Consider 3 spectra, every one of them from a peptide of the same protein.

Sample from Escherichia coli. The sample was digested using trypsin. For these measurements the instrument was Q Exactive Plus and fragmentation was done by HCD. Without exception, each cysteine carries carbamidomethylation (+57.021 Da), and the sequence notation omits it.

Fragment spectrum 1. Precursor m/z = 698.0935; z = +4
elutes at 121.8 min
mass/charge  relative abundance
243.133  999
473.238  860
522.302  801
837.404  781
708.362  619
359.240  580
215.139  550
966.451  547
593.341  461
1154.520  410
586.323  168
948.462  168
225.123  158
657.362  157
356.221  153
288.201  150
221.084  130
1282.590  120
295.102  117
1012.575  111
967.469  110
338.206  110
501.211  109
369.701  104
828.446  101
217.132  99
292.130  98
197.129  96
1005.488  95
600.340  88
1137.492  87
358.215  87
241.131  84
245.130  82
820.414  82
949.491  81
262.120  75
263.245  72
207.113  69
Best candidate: ELIPFLDIAYQGFGAGMEEDAYAIR (confidence 0.99)
Peaks accounted for:
288.201: y2
359.240: y3
522.302: y4
593.341: y5
708.362: y6
837.404: y7
966.451: y8
1154.520: y10
1282.590: y12
243.133: b2
356.221: b3
600.340: b5
828.446: b7
1012.575: b9
1137.492: y10-NH3
225.123: b2-H2O
338.206: b3-H2O
215.139: a2
217.132: PF-CO internal
245.130: PF internal
262.120: GFG internal
292.130: YQ internal
358.215: IPF internal
473.238: PFLD internal
586.323: PFLDI internal
657.362: PFLDIA internal

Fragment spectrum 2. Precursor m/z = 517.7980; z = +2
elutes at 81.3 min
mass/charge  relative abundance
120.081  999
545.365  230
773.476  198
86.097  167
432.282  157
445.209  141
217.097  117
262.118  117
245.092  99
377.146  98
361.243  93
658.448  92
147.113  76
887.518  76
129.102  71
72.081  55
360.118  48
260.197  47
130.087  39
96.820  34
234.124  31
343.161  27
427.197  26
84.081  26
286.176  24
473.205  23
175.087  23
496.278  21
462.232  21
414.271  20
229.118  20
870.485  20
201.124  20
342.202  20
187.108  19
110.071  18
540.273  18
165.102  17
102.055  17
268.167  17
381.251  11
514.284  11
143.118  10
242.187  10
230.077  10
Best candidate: FNDLLATLK (confidence 0.99)
Peaks accounted for:
147.113: y1
260.197: y2
361.243: y3
432.282: y4
545.365: y5
658.448: y6
773.476: y7
887.518: y8
262.118: b2
377.146: b3
129.102: y1-H2O
130.087: y1-NH3
242.187: y2-H2O
414.271: y4-H2O
245.092: b2-NH3
360.118: b3-NH3
473.205: b4-NH3
234.124: a2
201.124: DL-CO internal
229.118: DL internal
230.077: ND internal
268.167: LAT-H2O internal
286.176: LAT internal
342.202: DLL internal
343.161: NDL internal
84.081: imm. K-NH3
86.097: imm. L/I
120.081: imm. F

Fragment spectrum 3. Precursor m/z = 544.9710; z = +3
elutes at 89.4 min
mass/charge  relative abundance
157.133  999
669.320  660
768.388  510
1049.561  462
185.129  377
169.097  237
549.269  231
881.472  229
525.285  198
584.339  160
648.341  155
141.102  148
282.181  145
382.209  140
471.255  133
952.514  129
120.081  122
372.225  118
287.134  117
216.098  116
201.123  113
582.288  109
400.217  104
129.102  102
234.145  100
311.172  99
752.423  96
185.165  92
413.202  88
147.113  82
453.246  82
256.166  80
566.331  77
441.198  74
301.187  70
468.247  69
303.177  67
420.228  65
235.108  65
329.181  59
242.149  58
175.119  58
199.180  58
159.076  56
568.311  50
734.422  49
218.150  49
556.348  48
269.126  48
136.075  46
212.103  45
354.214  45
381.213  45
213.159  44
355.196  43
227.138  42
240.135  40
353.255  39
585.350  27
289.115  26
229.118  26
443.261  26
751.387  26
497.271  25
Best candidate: AIASAGLPALVSNSFSK (confidence 0.95)
Peaks accounted for:
147.113: y1
234.145: y2
381.213: y3
468.247: y4
582.288: y5
669.320: y6
768.388: y7
881.472: y8
952.514: y9
1049.561: y10
525.285: y10 2+
185.129: b2
256.166: b3
471.255: b6
584.339: b7
752.423: b9
129.102: y1-H2O
453.246: b6-H2O
566.331: b7-H2O
734.422: b9-H2O
157.133: a2
443.261: a6
556.348: a7
141.102: PA-CO internal
159.076: AS internal
169.097: PA internal
185.165: LV-CO internal
213.159: LV internal
216.098: SAG internal
235.108: SF internal
242.149: AGL internal
282.181: LPA internal
287.134: ASAG internal
289.115: SNS internal
329.181: SAGL internal
120.081: imm. F

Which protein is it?
Aromatic-amino-acid aminotransferase (tyrB, P04693).

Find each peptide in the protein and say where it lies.
FNDLLATLK (160-168), ELIPFLDIAYQGFGAGMEEDAYAIR (206-230), AIASAGLPALVSNSFSK (231-247).

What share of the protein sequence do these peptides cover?
A total of 51 of 397 residues (13%).